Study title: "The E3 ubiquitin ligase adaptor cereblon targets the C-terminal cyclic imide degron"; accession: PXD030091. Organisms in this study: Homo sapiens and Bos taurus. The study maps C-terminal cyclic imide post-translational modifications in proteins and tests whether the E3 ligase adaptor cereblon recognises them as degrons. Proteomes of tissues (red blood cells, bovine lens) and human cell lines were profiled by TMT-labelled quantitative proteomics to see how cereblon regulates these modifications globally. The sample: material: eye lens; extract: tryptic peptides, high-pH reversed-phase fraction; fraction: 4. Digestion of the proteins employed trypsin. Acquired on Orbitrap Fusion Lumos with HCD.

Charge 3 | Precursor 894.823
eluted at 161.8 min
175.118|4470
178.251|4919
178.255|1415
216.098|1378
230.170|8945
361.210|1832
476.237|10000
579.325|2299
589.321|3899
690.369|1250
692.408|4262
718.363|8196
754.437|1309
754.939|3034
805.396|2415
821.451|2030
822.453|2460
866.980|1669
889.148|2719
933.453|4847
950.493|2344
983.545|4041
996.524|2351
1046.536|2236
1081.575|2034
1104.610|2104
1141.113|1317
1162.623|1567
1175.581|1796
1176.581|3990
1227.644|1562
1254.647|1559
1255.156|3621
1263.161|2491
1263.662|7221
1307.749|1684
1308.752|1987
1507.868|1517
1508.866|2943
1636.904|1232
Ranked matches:
1. [TMT6plex]-MDLESQIESLK[TMT6plex]EELGFLSR - 0.90
Molecular formula: C112[13C]8H198N26[15N]2O38S; Theoretical neutral mass: 2681.4352 Da; Explained intensity: 60%; Backbone bonds with an ion: 14 of 18; Protein match: Phakinin (BFSP2, Q28177); Organism: Bos taurus; Neutral mass: 2681.447 Da
Annotated peaks:
y1: 175.118
internal SQ: 216.098
tag ion: 230.170
b1: 361.210
b2: 476.237
y5: 579.325
b3: 589.321
a4: 690.369
y6: 692.408
b4: 718.363
y11++: 754.437
b5: 805.396
y7: 821.451
b11++: 866.980
parent-NH3+++: 889.148
b6: 933.453
y8: 950.493
b7: 1046.536
b8: 1175.581
y9: 1307.749
y9 isotope: 1308.752
y11: 1507.868
y12: 1636.904